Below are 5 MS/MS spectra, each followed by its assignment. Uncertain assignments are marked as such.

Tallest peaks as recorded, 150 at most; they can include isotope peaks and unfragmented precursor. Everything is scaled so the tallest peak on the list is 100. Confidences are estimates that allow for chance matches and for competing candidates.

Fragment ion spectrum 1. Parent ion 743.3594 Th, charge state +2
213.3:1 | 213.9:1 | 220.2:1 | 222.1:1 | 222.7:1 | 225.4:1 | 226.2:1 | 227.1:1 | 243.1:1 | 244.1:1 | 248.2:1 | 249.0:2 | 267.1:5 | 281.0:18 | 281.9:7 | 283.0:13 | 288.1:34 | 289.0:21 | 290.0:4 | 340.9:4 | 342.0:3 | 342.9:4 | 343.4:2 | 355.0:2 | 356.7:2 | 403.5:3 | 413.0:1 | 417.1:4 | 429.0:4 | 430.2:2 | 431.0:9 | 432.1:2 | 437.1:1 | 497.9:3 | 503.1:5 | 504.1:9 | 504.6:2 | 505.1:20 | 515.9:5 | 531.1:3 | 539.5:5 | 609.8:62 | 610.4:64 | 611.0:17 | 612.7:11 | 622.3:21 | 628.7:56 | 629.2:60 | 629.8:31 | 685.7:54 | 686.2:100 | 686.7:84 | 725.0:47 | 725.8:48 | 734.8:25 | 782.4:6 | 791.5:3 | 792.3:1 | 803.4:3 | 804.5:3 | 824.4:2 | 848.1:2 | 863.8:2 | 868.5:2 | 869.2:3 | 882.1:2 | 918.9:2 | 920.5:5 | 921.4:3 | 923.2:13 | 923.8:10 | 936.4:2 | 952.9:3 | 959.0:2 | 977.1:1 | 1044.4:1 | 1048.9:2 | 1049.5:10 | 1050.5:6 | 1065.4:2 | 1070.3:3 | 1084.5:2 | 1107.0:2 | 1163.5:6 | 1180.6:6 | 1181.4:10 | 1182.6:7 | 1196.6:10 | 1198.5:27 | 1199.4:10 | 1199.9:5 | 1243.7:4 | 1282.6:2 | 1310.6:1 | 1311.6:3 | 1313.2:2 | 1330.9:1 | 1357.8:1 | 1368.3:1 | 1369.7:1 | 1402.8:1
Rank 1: KNH[+57.0215]EEEMKDLR (0.35)
Peak assignments:
288.1: y(2)
622.3: y(9)++
791.5: y(6)
792.3: y(6) isotope
824.4: b(6)
920.5: y(7)
921.4: y(7) isotope
1049.5: y(8)
1050.5: y(8) isotope
1180.6: b(9)-H2O
1181.4: b(9)-NH3
1182.6: b(9)-NH3 isotope
1198.5: b(9)
1199.4: b(9) isotope
1243.7: y(9)
1311.6: b(10)

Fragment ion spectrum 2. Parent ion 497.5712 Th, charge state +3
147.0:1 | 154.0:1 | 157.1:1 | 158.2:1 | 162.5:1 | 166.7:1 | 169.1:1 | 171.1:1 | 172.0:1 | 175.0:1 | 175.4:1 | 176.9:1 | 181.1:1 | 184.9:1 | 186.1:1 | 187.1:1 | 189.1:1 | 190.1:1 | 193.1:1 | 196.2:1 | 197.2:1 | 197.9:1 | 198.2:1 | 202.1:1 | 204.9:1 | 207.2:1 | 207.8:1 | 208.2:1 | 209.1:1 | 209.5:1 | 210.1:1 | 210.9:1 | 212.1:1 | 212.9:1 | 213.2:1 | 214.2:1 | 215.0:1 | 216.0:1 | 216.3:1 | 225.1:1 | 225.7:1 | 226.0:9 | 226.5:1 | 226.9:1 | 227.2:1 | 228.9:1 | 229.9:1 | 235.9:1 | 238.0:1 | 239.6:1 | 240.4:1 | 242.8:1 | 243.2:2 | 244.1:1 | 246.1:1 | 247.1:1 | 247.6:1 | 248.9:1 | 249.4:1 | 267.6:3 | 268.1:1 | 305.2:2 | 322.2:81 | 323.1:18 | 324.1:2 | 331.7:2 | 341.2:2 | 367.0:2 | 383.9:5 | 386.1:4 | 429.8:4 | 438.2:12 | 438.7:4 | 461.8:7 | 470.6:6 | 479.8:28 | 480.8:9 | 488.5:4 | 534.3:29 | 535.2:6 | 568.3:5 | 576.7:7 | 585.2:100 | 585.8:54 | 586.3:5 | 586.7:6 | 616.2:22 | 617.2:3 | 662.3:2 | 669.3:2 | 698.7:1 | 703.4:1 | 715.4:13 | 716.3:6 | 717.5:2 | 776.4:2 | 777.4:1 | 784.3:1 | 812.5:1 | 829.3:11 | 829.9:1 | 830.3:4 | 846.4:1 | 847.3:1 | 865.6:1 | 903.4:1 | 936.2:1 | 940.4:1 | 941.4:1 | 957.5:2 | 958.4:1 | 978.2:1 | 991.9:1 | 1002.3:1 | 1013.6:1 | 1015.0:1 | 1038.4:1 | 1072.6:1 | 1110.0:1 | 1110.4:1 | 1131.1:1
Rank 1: RNDDDVNKPDFR (0.99)
Calculated mass: 1489.6910 Da; Specificity: one end was not made by the enzyme; Order not shown by the fragments: R1-D3, P9-D10, F11-R12
Peak assignments:
243.2: a(2)
267.6: y(4)++
322.2: y(2)
386.1: b(3)
438.2: y(7)++
534.3: y(4)
535.2: y(4) isotope
585.2: b(10)++
616.2: b(5)
617.2: b(5) isotope
715.4: b(6)
716.3: b(6) isotope
829.3: b(7)

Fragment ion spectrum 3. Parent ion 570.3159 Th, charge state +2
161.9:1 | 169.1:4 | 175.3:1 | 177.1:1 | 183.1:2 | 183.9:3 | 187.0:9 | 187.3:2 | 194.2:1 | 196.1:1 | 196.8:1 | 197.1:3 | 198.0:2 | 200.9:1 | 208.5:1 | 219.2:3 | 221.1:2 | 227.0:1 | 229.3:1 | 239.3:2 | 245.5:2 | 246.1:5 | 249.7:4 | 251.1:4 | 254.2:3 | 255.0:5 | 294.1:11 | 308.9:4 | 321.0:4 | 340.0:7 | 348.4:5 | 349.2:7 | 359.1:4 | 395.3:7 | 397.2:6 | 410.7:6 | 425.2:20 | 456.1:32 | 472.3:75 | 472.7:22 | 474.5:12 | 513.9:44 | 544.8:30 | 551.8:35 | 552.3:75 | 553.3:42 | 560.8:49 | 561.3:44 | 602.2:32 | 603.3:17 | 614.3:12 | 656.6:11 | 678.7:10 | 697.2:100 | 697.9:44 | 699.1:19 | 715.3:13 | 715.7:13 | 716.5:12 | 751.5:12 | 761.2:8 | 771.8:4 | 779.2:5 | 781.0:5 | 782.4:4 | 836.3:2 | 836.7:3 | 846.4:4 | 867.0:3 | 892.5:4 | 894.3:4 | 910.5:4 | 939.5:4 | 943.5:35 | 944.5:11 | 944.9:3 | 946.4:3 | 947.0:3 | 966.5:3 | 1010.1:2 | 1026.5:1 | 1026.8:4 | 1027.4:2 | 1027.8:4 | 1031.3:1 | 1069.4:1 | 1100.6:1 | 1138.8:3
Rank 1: unidentified

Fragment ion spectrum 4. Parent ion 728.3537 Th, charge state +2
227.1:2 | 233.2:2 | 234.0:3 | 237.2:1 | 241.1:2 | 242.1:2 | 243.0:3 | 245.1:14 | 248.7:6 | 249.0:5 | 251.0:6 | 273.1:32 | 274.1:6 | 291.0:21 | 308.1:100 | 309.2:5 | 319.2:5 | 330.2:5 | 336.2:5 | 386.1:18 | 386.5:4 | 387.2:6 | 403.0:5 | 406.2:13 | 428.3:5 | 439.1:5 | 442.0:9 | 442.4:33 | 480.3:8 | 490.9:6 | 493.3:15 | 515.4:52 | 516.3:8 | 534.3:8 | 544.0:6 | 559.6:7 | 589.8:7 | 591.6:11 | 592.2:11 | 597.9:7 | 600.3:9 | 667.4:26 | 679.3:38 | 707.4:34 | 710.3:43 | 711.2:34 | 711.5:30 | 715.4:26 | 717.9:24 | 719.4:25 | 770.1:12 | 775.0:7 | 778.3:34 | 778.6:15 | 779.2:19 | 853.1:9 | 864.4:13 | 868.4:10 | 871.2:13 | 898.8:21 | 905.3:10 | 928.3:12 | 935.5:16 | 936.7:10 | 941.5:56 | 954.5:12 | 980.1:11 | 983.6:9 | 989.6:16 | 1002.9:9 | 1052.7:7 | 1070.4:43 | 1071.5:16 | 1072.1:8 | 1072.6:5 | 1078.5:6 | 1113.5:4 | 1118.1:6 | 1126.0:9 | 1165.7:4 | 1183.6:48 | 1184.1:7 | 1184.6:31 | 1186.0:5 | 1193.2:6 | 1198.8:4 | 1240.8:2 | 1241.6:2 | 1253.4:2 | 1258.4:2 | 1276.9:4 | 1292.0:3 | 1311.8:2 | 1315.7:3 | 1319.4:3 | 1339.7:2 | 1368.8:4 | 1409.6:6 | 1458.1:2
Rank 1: [+26.0157]-VFLEYADVDGSSK (0.80)
Peak assignments:
234.0: y(2)
245.1: a(2)
273.1: b(2)
386.1: b(3)
493.3: y(5)
515.4: b(4)
516.3: b(4) isotope
592.2: y(6)
707.4: y(7)
719.4: precursor-H2O++
778.3: y(8)
864.4: b(7)
935.5: a(8)
941.5: y(9)
1070.4: y(10)
1071.5: y(10) isotope
1078.5: b(9)
1183.6: y(11)

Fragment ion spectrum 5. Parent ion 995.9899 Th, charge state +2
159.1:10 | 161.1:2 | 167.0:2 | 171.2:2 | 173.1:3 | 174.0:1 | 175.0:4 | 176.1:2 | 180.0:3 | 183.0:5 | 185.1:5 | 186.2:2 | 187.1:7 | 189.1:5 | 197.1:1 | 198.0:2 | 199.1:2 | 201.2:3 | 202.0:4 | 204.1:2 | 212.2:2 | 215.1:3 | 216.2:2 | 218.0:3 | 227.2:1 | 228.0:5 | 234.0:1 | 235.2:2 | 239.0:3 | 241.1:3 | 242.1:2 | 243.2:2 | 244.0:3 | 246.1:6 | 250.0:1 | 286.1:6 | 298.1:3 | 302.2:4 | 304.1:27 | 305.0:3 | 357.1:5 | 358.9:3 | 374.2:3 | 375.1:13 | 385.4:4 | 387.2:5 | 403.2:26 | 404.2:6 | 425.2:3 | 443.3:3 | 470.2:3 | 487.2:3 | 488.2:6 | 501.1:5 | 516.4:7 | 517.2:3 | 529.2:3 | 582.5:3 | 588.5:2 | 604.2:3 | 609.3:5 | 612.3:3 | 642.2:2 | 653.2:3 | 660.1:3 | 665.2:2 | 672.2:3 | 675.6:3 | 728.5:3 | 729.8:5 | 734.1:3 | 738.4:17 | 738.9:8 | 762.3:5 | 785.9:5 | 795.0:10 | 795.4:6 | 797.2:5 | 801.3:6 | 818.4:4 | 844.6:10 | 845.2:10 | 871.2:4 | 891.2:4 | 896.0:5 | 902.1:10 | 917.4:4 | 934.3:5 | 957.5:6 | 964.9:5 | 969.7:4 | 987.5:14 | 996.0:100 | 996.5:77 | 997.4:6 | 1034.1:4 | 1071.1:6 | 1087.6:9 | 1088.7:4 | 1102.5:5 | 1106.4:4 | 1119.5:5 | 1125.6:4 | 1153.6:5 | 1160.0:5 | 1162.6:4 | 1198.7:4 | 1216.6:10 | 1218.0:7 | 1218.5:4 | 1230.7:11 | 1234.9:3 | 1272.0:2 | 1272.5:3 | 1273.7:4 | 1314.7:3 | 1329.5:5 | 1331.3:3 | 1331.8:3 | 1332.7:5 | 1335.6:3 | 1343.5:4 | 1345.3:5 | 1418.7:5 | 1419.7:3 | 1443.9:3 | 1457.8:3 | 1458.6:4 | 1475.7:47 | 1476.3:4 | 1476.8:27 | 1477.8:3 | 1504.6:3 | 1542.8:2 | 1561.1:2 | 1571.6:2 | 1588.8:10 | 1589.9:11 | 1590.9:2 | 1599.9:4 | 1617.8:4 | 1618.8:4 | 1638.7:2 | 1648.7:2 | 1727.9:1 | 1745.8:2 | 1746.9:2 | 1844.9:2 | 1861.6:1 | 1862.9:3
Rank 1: TSDVIGSDEGTH[+57.0215]FTLQVK (0.55)
Peak assignments:
161.1: a(2)
171.2: b(2)-H2O
189.1: b(2)
246.1: y(2)
286.1: b(3)-H2O
304.1: b(3)
357.1: y(3)-NH3
374.2: y(3)
403.2: b(4)
404.2: b(4) isotope
487.2: y(4)
488.2: a(5)
516.4: b(5)
517.2: b(5) isotope
588.5: y(5)
738.4: y(13)++
795.0: y(14)++
844.6: y(15)++
902.1: y(16)++
1087.6: y(9)
1088.7: y(9) isotope
1216.6: y(10)
1314.7: y(11)-NH3
1418.7: y(12)
1419.7: y(12) isotope
1475.7: y(13)
1504.6: b(14)
1588.8: y(14)
1589.9: y(14) isotope
1617.8: b(15)
1618.8: b(15) isotope
1727.9: b(16)-H2O
1745.8: b(16)
1746.9: b(16) isotope
1844.9: b(17)

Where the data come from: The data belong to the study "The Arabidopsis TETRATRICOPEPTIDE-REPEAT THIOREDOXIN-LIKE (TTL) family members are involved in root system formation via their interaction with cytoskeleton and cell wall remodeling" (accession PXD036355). Species of origin: Arabidopsis thaliana. The study examines how TTL3 and related TTL family members in Arabidopsis control lateral root formation, brassinosteroid response and cell wall properties. For proteomics, TTL3-GFP complexes were immunoprecipitated from seedlings and compared with free GFP controls to identify interacting proteins. The sample was digested using trypsin. Instrument | Orbitrap Fusion. Low-resolution MS/MS; allow 0.5 m/z on fragment masses.